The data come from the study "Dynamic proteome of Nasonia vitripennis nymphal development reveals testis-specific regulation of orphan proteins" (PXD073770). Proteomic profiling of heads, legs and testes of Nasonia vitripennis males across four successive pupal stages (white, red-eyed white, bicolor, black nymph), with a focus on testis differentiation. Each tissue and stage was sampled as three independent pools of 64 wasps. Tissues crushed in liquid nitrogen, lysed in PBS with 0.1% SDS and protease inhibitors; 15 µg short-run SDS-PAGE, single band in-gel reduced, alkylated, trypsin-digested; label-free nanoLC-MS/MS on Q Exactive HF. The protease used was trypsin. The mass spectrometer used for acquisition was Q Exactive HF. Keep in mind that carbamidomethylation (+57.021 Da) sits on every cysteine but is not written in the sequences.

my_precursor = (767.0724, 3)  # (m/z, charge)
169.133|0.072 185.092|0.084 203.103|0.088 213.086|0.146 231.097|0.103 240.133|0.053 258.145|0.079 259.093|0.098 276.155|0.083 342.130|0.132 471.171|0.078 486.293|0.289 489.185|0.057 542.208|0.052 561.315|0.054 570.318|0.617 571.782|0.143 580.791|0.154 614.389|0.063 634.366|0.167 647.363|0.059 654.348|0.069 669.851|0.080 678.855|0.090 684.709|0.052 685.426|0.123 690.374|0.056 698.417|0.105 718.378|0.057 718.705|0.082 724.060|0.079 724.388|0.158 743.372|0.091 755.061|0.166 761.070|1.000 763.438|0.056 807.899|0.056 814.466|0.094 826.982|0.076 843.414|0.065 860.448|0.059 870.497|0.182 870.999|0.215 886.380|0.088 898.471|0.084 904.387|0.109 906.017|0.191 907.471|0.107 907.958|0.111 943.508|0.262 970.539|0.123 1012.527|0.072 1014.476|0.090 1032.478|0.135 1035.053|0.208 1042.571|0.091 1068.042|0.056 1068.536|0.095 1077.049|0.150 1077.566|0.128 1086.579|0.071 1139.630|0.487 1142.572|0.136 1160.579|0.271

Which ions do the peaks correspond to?
203.103 a2; 213.086 b2-18; 231.097 b2; 258.145 y2-18; 259.093 int(EE); 276.155 y2; 342.130 b3-18; 471.171 b4-18; 486.293 y4; 489.185 b4; 542.208 b5-18; 561.315 y10-18^2; 570.318 y10^2; 571.782 b10-18^2; 580.791 b10^2; 614.389 y5; 634.366 y11^2; 647.363 y17^3; 654.348 int(PVEEAK); 669.851 b12-18^2; 678.855 b12^2; 685.426 y6; 690.374 y18^3; 698.417 y12^2; 724.060 y19^3; 724.388 y19^3 iso1; 743.372 b13^2; 761.070 parent-18^3; 807.899 b14^2; 814.466 y7; 826.982 y14^2; 843.414 b15^2; 870.497 y15^2; 870.999 y15^2 iso1; 886.380 b8-18; 904.387 b8; 906.017 y16^2; 907.471 b16^2; 943.508 y8; 970.539 y17^2; 1012.527 b18^2; 1014.476 b9-18; 1032.478 b9; 1035.053 y18^2; 1042.571 y9; 1068.042 b19-18^2; 1068.536 b19-17^2; 1077.049 b19^2; 1139.630 y10; 1142.572 b10-18; 1160.579 b10

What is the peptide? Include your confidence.
ETEEASKEKKPVEEAKPLEK
Estimated confidence: 99%
Not ruled out: none close